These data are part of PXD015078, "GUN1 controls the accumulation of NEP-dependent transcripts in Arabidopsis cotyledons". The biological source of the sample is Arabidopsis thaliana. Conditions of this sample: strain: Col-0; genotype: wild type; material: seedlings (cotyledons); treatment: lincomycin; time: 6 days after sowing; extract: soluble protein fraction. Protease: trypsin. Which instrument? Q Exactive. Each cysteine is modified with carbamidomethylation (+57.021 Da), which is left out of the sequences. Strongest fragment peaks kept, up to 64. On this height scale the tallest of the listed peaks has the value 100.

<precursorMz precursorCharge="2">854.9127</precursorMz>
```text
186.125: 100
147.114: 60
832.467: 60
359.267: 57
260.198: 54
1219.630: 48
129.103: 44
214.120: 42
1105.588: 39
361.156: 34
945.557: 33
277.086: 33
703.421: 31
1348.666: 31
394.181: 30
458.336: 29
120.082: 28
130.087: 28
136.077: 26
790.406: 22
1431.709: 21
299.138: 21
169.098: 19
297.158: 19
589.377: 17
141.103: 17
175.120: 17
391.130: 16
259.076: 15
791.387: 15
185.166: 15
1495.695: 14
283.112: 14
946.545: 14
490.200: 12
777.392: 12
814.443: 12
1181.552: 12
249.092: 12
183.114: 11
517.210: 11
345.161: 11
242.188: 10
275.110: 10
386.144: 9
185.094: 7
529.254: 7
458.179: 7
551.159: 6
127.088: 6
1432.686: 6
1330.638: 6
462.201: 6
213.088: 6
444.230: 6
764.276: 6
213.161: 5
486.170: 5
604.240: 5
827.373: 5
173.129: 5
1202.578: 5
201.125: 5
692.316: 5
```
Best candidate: NVM[Oxidation]ENCIENMVVLK
Estimated confidence: very high
Lower-ranked matches: none found
PTMs: oxidation on M3
Explained intensity: 72%
Backbone bonds with an ion: 12 of 13
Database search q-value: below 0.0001
Observed mass: 1707.811 Da
Interpreted peaks: 129.103 is y(1)-H2O+, 130.087 is y(1)-NH3+, 147.114 is y(1)+, 185.166 is VL-CO internal, 186.125 is a(2)+, 213.161 is VL internal, 214.120 is b(2)+, 242.188 is y(2)-H2O+, 249.092 is M[Oxidation]E-CO internal, 259.076 is M[Oxidation]E-H2O internal, 260.198 is y(2)+, 277.086 is M[Oxidation]E internal, 297.158 is b(3)-CH4SO+, 345.161 is NMV internal, 359.267 is y(3)+, 361.156 is b(3)+, 391.130 is M[Oxidation]EN internal, 444.230 is NMVV internal, 458.336 is y(4)+, 462.201 is a(4)+, 490.200 is b(4)+, 517.210 is ENCI internal, 551.159 is M[Oxidation]ENC internal, 589.377 is y(5)+, 604.240 is b(5)+, 703.421 is y(6)+, 764.276 is b(6)+, 832.467 is y(7)+, 945.557 is y(8)+, 1105.588 is y(9)+, 1219.630 is y(10)+, 1348.666 is y(11)+, 1431.709 is y(12)-CH4SO+, 1495.695 is y(12)+